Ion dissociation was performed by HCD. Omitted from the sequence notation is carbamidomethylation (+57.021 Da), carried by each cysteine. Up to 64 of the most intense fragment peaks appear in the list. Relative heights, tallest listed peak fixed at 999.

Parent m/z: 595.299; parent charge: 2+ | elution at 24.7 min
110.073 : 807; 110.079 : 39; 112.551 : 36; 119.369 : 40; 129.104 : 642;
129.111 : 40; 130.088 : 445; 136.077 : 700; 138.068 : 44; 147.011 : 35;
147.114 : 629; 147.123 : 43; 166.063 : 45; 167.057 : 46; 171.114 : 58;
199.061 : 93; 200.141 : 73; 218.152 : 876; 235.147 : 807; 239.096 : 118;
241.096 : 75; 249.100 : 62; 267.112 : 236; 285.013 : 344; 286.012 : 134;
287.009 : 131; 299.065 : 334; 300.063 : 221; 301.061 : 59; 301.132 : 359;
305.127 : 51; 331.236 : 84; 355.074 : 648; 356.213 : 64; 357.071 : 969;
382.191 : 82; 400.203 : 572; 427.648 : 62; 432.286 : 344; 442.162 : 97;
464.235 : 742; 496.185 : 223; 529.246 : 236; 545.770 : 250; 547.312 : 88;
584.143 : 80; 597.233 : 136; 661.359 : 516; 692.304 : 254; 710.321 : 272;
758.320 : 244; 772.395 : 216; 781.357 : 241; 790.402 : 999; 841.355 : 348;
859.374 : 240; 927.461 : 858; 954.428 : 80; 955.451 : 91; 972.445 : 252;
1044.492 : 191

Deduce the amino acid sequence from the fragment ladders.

From precursor m/z 595.299 and charge 2+, the neutral mass comes to 1188.583 Da.

Beginning at water plus a proton (19.018), read the y ions from the C-terminus:
y1 147.114: +128.096 = K
y2 218.152: +71.038 = A
y3 331.236: +113.084 = L/I
y4 432.286: +101.050 = T
y5 547.312: +115.026 = D
y6 661.359: +114.047 = N
y7 790.402: +129.043 = E
y8 927.461: +137.059 = H
Final y -> MH+: 262.13 = a gap (could be V + Y, in either order)

b series, read from the N-terminus, starting from a proton (1.007):
b? 400.203: +399.196 = a gap, left open
b? 529.246: +129.043 = E
b? 758.320: +229.074 = a gap (could be D + N, in either order)
b? 859.374: +101.054 = T
b? 972.445: +113.071 = L/I
Subtract the last b ion from the whole peptide (MH+, less water): 199.14 = a gap (could be A + K, in either order)

From these steps alone: [262.13]HENDTLAK. Each L may be isoleucine.

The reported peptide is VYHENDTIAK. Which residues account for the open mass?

262.13: VY, 262.132 by calculation
Whole peptide: calculated 1188.578 Da, measured 1188.583.

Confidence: 99%
Ion assignments:
110.073,imm. H
129.104,y1-18
130.088,y1-17
136.077,imm. Y
147.114,y1
200.141,y2-18
218.152,y2
235.147,a2
249.100,internal-HE-18
267.112,internal-HE
301.132,internal-YH
331.236,y3
382.191,b3-18
400.203,b3
432.286,y4
464.235,y8^2+
496.185,internal-HEND
529.246,b4
545.770,y9^2+
547.312,y5
661.359,y6
758.320,b6
772.395,y7-18
790.402,y7
841.355,b7-18
859.374,b7
927.461,y8
972.445,b8